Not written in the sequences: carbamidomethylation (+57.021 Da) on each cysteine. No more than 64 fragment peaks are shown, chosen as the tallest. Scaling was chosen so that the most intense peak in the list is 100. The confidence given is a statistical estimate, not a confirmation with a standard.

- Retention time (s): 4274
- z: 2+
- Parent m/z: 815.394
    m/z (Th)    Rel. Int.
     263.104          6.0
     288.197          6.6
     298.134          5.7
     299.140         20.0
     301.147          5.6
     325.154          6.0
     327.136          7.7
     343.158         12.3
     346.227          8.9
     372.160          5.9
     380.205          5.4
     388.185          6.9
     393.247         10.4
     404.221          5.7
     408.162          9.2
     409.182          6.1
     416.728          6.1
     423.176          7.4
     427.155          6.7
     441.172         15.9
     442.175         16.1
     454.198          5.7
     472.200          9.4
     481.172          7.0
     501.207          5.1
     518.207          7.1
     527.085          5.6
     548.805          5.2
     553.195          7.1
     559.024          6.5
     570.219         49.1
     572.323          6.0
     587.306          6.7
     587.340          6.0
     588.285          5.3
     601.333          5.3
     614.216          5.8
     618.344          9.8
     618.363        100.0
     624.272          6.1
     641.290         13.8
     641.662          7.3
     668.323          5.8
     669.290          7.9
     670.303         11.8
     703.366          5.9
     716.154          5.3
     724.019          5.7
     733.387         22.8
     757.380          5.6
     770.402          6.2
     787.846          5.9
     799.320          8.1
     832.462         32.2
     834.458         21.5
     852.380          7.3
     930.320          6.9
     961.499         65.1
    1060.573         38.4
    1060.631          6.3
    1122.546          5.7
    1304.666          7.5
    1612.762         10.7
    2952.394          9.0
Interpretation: YYNEVEVDPQVFK
Match probability: 0.99
Calculated mass: 1628.7722 Da | Share of listed intensity explained: 54% | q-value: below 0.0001 | Protein: DNA topoisomerase 1 (top1, P07799) | Organism: Schizosaccharomyces pombe | Measured neutral mass: 1628.773 Da | Residues the ladder does not order: P9-Q10, V11-K13
Fragment ions: 299.140 a_2; 327.136 b_2; 393.247 y_3; 416.728 y_7^2+; 441.172 b_3; 472.200 int NEVE; 553.195 b_4-NH3; 570.219 b_4; 601.333 y_5-NH3; 618.363 y_5; 641.290 a_5; 669.290 b_5; 733.387 y_6; 832.462 y_7; 961.499 y_8; 1060.573 y_9

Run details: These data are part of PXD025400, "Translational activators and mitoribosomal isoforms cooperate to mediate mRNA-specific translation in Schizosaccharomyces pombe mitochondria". The sample is from Schizosaccharomyces pombe 927. Conditions of this sample: material: mitochondria; extract: anti-cMyc immunoprecipitate. Cleavage enzyme: trypsin. Data were collected on timsTOF Pro.